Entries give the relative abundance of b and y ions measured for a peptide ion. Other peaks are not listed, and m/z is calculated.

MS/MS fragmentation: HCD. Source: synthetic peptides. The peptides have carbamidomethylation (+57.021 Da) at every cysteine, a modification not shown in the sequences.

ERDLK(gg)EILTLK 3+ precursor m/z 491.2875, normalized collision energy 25
(147.113 17%) [y1]
(260.197 11%) [y2]
(286.151 2%) [b2]
(294.210 4%) [y5++]
(361.245 32%) [y3]
(378.704 40%) [b5++]
(401.178 29%) [b3]
(443.225 26%) [b6++]
(474.329 72%) [y4]
(479.800 21%) [y7++]
(499.767 21%) [b7++]
(514.262 33%) [b4]
(536.342 18%) [y8++]
(556.309 8%) [b8++]
(587.413 66%) [y5]
(593.856 2%) [y9++]
(606.833 7%) [b9++]
(663.375 3%) [b10++]
(671.906 2%) [y10++]
(716.455 100%) [y6]
(756.400 7%) [b5]
(885.442 13%) [b6]
(958.593 3%) [y7]
(998.527 4%) [b7]

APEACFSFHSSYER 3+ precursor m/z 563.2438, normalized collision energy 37
(169.097 19%) [b2]
(175.119 28%) [y1]
(298.140 22%) [b3]
(304.162 4%) [y2]
(369.177 2%) [b4]
(389.678 28%) [y6++]
(463.212 5%) [y7++]
(467.225 7%) [y3]
(506.728 13%) [y8++]
(529.208 1%) [b5]
(554.257 30%) [y4]
(580.262 17%) [y9++]
(641.289 100%) [y5]
(660.277 22%) [y10++]
(695.796 27%) [y11++]
(760.317 21%) [y12++]
(778.348 61%) [y6]
(808.844 1%) [y13++]
(925.416 27%) [y7]
(1012.448 44%) [y8]
(1159.517 23%) [y9]
(1319.547 7%) [y10]
(1390.584 2%) [y11]

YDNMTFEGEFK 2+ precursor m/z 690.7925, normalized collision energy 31
(147.113 9%) [y1]
(279.098 46%) [b2]
(294.181 34%) [y2]
(393.140 51%) [b3]
(423.224 3%) [y3]
(480.245 39%) [y4]
(524.181 3%) [b4]
(609.288 25%) [y5]
(625.229 1%) [b5]
(756.356 57%) [y6]
(857.404 100%) [y7]
(988.444 34%) [y8]
(1102.487 41%) [y9]
(1217.514 28%) [y10]

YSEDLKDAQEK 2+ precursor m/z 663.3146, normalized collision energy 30
(147.113 29%) [y1]
(251.103 33%) [b2]
(276.155 21%) [y2]
(404.214 3%) [y3]
(416.232 8%) [y7++]
(473.746 12%) [y8++]
(475.251 31%) [y4]
(495.172 31%) [b4]
(538.267 43%) [y9++]
(581.783 100%) [y10++]
(590.278 40%) [y5]
(608.256 8%) [b5]
(718.373 49%) [y6]
(736.351 2%) [b6]
(831.457 35%) [y7]
(851.378 21%) [b7]
(922.415 8%) [b8]
(946.484 36%) [y8]
(1050.474 16%) [b9]
(1075.527 34%) [y9]
(1162.559 24%) [y10]
(1179.516 11%) [b10]

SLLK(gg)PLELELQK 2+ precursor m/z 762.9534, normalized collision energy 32
(147.113 3%) [y1]
(201.123 17%) [b2]
(275.171 3%) [y2]
(314.207 6%) [b3]
(388.255 6%) [y3]
(485.284 2%) [y8++]
(517.298 5%) [y4]
(556.345 10%) [b4]
(606.353 14%) [y9++]
(630.382 7%) [y5]
(662.895 3%) [y10++]
(759.425 4%) [y6]
(872.509 3%) [y7]
(969.562 100%) [y8]
(1211.699 10%) [y9]
(1324.783 3%) [y10]

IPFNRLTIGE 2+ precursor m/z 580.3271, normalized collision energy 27
(148.060 6%) [y1]
(205.082 11%) [y2]
(211.144 5%) [b2]
(318.166 5%) [y3]
(358.213 1%) [b3]
(421.748 9%) [b7++]
(475.259 1%) [y8++]
(478.290 5%) [b8++]
(506.801 3%) [b9++]
(523.785 100%) [y9++]
(628.357 2%) [b5]
(688.399 2%) [y6]
(741.441 2%) [b6]
(802.442 8%) [y7]
(842.488 13%) [b7]
(949.510 26%) [y8]
(955.572 6%) [b8]
(1012.594 3%) [b9]
(1046.563 24%) [y9]

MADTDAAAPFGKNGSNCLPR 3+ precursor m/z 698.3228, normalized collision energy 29
(175.119 2%) [y1]
(203.085 28%) [b2]
(272.172 9%) [y2]
(318.112 18%) [b3]
(385.256 2%) [y3]
(419.159 6%) [b4]
(523.264 2%) [y9++]
(534.186 5%) [b5]
(545.286 2%) [y4]
(551.775 9%) [y10++]
(605.224 3%) [b6]
(625.309 7%) [y11++]
(659.329 3%) [y5]
(673.835 100%) [y12++]
(676.261 3%) [b7]
(709.354 45%) [y13++]
(744.872 28%) [y14++]
(746.361 3%) [y6]
(747.298 2%) [b8]
(780.391 32%) [y15++]
(803.383 14%) [y7]
(837.904 28%) [y16++]
(888.428 23%) [y17++]
(917.426 25%) [y8]
(945.942 53%) [y18++]
(981.460 31%) [y19++]
(1045.521 3%) [y9]
(1102.542 10%) [y10]
(1249.611 4%) [y11]
(1346.663 24%) [y12]
(1417.700 3%) [y13]
(1488.738 1%) [y14]

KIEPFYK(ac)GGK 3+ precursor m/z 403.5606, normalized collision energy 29
(147.113 28%) [y1]
(204.134 16%) [y2]
(216.134 6%) [y4++]
(242.186 4%) [b2]
(261.156 80%) [y3]
(297.666 10%) [y5++]
(371.229 33%) [b3]
(419.727 2%) [y7++]
(431.261 100%) [y4]
(468.282 40%) [b4]
(594.325 84%) [y5]
(615.350 25%) [b5]
(741.393 9%) [y6]
(778.413 5%) [b6]

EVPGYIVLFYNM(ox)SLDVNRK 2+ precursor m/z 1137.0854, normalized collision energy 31
(229.118 10%) [b2]
(303.214 6%) [y2]
(417.257 12%) [y3]
(516.325 40%) [y4]
(546.256 15%) [b5]
(631.352 21%) [y5]
(659.340 25%) [b6]
(744.436 4%) [y6]
(758.408 19%) [b7]
(807.919 6%) [y13++]
(831.468 15%) [y7]
(864.461 8%) [y14++]
(871.492 10%) [b8]
(945.993 2%) [y15++]
(978.504 8%) [y8]
(1018.561 4%) [b9]
(1023.030 100%) [y17++]
(1092.547 25%) [y9]
(1255.610 31%) [y10]
(1402.678 40%) [y11]
(1515.762 25%) [y12]
(1614.831 10%) [y13]

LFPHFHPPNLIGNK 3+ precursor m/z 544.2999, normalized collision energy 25
(261.156 11%) [y2]
(318.177 2%) [y3]
(426.751 18%) [y8++]
(495.271 1%) [b4]
(568.814 3%) [y10++]
(637.344 8%) [y11++]
(642.340 2%) [b5]
(685.872 100%) [y12++]
(755.441 2%) [y7]
(759.404 3%) [y13++]
(779.399 3%) [b6]
(852.494 9%) [y8]
(989.553 2%) [y9]
(1136.621 2%) [y10]

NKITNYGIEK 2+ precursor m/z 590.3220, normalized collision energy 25
(147.113 10%) [y1]
(243.145 54%) [b2]
(276.155 10%) [y2]
(356.229 52%) [b3]
(389.239 2%) [y3]
(446.261 6%) [y4]
(457.277 5%) [b4]
(533.301 27%) [y9++]
(571.320 3%) [b5]
(609.324 7%) [y5]
(723.367 11%) [y6]
(734.383 2%) [b6]
(791.405 4%) [b7]
(824.415 93%) [y7]
(904.489 7%) [b8]
(937.499 100%) [y8]
(1033.531 6%) [b9]